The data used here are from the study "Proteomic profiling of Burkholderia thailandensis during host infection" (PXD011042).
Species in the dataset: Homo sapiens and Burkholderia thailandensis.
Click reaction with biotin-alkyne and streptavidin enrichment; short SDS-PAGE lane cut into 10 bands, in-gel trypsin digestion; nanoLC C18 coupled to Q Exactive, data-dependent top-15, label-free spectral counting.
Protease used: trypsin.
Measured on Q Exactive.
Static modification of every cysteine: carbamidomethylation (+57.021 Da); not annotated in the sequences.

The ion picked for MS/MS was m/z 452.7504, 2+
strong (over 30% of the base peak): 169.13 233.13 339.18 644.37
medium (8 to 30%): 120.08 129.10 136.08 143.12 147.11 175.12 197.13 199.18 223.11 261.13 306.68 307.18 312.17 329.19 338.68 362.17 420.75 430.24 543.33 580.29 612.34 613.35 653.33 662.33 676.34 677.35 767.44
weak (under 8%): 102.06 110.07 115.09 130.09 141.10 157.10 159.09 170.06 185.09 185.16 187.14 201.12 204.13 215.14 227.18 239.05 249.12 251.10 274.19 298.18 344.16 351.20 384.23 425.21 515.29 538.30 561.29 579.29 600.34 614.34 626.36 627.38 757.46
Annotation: 175.12 (y(1)); 329.19 (y(3)); 430.24 (y(4)); 543.33 (y(5)); 644.37 (y(6)); 757.46 (y(7)); 261.13 (b(2)); 362.17 (b(3)); 312.17 (y(3)-NH3); 626.36 (y(6)-H2O); 197.13 (b(2)-CH4SO); 298.18 (b(3)-CH4SO); 344.16 (b(3)-H2O); 233.13 (a(2)); 420.75 (precursor-CH4SO²⁺)
Proposed peptide: M[Oxidation]ITLTPGR
Match probability: 0.99
Lower-ranked matches: none found
PTMs: oxidation on M1; Formula: C38H69N11O12S; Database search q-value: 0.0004; Neutral mass: 903.486 Da; Stretches of unproven order: P6-G7